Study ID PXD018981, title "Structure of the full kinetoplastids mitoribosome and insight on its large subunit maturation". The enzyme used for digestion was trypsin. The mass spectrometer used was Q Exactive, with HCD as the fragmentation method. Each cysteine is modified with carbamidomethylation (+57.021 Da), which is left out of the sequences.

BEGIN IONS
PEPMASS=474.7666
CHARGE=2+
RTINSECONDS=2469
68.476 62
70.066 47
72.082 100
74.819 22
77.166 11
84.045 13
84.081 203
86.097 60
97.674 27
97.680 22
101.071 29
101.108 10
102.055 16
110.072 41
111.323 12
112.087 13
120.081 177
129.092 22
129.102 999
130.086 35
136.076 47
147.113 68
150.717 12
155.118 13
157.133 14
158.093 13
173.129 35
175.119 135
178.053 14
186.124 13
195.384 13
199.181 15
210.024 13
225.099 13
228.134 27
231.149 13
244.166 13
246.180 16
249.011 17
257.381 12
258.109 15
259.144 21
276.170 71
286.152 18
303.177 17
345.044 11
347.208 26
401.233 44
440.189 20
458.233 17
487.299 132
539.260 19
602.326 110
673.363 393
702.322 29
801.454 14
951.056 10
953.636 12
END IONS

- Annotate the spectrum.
  y1 +R = 175.119, y2 +Q = 303.177, y4 +AL = 487.299, y5 +D = 602.326, y6 +A = 673.363, y7 +K = 801.454, y7 2+ = 401.233, b2 +FK = 276.170, b3 +A = 347.208, y1-NH3 = 158.093, y2-NH3 = 286.152, b2-NH3 = 259.144, ADA internal = 258.109, imm. Q-NH3 = 84.045, imm. K-NH3 = 84.081, imm. L/I = 86.097, imm. Q = 101.071, imm. K = 101.108, imm. R-NH3 = 112.087, imm. F = 120.081

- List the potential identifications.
  FKADALQR
Probability: 99%

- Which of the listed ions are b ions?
  b2 and b3.

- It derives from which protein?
  Uncharacterized protein (LtaPh_3522700, A0A640KYY4, Leishmania tarentolae), residues 374 to 381.